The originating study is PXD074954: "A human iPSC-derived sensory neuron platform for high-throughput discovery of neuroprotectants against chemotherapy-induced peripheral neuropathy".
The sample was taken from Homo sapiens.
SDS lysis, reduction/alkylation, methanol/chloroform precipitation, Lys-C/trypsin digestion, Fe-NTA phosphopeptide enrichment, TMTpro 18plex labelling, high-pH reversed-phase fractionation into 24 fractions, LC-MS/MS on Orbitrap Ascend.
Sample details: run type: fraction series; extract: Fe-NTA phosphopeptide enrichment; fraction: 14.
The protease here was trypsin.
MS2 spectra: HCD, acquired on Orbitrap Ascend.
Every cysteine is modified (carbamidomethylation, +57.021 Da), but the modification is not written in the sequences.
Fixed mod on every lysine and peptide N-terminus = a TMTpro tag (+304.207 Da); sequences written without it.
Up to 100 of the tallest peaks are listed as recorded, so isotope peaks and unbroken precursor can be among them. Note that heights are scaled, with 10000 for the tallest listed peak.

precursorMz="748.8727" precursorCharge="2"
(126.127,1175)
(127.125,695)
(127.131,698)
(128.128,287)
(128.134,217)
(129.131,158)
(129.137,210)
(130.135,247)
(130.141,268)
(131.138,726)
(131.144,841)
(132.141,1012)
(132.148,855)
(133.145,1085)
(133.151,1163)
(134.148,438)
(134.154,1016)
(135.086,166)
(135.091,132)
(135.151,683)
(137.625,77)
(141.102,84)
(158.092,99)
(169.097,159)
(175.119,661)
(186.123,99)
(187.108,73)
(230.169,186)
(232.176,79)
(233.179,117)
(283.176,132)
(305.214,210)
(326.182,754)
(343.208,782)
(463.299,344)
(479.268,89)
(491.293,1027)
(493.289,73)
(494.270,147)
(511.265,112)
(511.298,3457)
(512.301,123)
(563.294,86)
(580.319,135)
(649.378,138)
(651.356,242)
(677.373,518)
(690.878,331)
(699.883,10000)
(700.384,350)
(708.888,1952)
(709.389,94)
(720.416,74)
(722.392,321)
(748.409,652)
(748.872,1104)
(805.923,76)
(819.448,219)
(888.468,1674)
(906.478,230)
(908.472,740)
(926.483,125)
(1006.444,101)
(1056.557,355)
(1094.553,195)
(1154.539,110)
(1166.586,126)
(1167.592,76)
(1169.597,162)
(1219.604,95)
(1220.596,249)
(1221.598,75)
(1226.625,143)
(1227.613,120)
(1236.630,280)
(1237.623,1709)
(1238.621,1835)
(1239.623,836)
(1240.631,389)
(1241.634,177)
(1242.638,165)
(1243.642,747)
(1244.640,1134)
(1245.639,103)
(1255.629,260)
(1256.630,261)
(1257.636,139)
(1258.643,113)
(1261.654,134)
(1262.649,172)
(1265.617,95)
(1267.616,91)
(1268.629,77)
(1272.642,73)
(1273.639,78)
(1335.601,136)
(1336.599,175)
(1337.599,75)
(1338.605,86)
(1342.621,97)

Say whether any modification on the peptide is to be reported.
Yes, list phosphorylation on S5.

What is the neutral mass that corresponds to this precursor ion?
1495.731 Da. Working: subtract the proton mass 1.00728 from the m/z, then multiply by 2.

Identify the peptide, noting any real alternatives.
WWAAS(+79.97)PAPAR
Estimated probability: 99%

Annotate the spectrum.
699.883 → p-H3PO4++
511.298 → y5
888.468 → b5-H3PO4
126.127 → reporter ion
133.151 → reporter ion
748.872 → p++
133.145 → reporter ion
491.293 → b1
134.154 → reporter ion
132.141 → reporter ion
132.148 → reporter ion
131.144 → reporter ion
343.208 → y3
326.182 → y3-NH3
908.472 → y9-H3PO4
131.138 → reporter ion
127.131 → reporter ion
127.125 → reporter ion
135.151 → reporter ion
175.119 → y1
677.373 → b2
134.148 → reporter ion
1056.557 → b7-H3PO4
700.384 → p-H3PO4++ isotope
463.299 → a1
722.392 → y8-H3PO4
128.128 → reporter ion
130.141 → reporter ion
130.135 → reporter ion
651.356 → y7-H3PO4
819.448 → b4
128.134 → reporter ion
129.137 → reporter ion
305.214 → whole tag
169.097 → int. PA
129.131 → reporter ion
494.270 → y5-NH3
649.378 → a2
580.319 → y6-H3PO4
512.301 → y5 isotope
1154.539 → b7
1006.444 → y9
158.092 → y1-NH3
141.102 → int. PA-CO
720.416 → a3

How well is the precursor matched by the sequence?
We calculate m/z 748.8722, so the error is +0.7 ppm.

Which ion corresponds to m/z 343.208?
The ion y3 accounts for m/z 343.208: the last 3 residues (PAR), charge 1+.